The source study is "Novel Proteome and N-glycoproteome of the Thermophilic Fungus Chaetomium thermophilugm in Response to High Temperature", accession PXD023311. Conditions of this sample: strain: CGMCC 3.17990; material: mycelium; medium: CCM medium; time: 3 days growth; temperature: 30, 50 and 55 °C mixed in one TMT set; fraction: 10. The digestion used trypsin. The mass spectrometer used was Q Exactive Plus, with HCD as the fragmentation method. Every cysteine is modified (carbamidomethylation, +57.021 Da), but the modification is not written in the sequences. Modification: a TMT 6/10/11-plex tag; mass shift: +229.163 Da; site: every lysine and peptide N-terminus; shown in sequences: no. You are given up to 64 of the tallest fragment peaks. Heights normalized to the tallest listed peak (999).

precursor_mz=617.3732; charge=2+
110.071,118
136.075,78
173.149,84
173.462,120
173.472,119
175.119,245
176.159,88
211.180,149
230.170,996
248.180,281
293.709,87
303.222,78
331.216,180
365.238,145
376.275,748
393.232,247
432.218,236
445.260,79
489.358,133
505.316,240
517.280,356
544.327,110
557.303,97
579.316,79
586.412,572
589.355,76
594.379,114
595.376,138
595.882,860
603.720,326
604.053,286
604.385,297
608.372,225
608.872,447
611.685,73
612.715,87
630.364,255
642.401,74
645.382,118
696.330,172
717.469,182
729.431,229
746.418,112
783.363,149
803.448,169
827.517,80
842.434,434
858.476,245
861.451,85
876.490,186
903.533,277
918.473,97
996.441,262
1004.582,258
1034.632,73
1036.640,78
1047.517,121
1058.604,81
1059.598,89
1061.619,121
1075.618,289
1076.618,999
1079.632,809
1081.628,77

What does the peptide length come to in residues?
Residue count: 7.

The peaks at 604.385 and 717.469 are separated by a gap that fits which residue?
Here the gap is 113.084, a match for leucine or isoleucine (L/I) with its residue mass of 113.084.

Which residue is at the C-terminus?
K, that is, lysine.

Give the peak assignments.
376.28  y1
505.32  y2
604.39  y3
717.47  y4
903.53  y6
331.22  b1
517.28  b3
630.36  b4
729.43  b5
858.48  b6
303.22  a1
608.37  parent-H2O++
230.17  intact tag

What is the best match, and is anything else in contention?
TGEIVEK (very strong)

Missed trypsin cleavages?
No site was missed.

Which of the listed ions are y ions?
y1, y2, y3, y4 and y6.

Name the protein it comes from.
Urease (CTHT_0060560, G0SF25, Chaetomium thermophilum), residues 245 to 251.

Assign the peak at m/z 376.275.
It is y1 at m/z 376.275: the last residue (K), charge 1+.